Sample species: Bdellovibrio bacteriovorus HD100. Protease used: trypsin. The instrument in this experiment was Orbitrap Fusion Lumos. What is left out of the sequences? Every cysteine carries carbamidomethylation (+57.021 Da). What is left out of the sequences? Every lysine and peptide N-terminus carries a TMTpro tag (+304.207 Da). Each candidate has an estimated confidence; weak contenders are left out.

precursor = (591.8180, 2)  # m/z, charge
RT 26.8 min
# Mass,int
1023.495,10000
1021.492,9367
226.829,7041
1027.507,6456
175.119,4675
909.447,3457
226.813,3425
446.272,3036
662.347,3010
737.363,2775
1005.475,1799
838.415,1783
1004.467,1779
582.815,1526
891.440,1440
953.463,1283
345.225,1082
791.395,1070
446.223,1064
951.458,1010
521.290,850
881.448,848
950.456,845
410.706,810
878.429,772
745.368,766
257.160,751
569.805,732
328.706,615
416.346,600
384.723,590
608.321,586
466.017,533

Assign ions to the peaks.
y1 +R (175.119), y3 +AV (345.225), y4 +T (446.272), y6 +SE (662.347), y7 +E (791.395), b2 +SE (521.290), b3 +S (608.321), b4 +E (737.363), b5 +T (838.415), b6 +A (909.447), y2-NH3 (257.160), b6-H2O (891.440), a6 (881.448), prec-H2O++ (582.815)

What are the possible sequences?
SESETAVR
ID confidence: near certain

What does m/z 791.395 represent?
m/z: 791.395 | Ion: y7 | Description: the last 7 residues (ESETAVR), charge 1+

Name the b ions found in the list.
b2, b3, b4, b5 and b6.

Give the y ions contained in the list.
y1, y3, y4, y6 and y7.

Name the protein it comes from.
FliG protein (fliG, Q6MIY0), residues 315 to 322.